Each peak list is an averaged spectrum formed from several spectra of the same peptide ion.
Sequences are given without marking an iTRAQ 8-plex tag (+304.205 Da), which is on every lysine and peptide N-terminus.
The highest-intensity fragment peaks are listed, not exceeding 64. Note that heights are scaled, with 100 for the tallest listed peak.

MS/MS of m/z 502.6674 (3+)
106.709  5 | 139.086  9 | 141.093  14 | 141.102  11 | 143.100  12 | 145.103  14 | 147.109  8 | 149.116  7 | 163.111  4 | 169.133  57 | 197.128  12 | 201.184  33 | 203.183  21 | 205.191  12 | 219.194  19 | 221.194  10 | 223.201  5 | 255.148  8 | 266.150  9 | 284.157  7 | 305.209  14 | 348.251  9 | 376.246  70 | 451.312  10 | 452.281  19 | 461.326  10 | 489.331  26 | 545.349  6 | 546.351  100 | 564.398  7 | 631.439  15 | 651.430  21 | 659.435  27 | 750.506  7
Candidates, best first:
1. ALGLPVSKL | 99%
Modifications: only the fixed ones
Elemental formula: C56[13C]14H124N16[15N]2O17
Calculated mass: 1504.9802 Da
Intensity explained: 61%
Bonds covered: 6 of 8
Identified fragments: {"169.133": "internal PV-CO", "197.128": "internal PV", "266.150": "internal PVS-H2O", "284.157": "internal PVS", "305.209": "whole tag", "348.251": "a1", "376.246": "b1", "489.331": "b2", "546.351": "b3", "564.398": "y2", "631.439": "a4", "651.430": "y3", "659.435": "b4"}

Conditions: Organism(s): Arabidopsis thaliana. The technique used to fragment the peptides was HCD.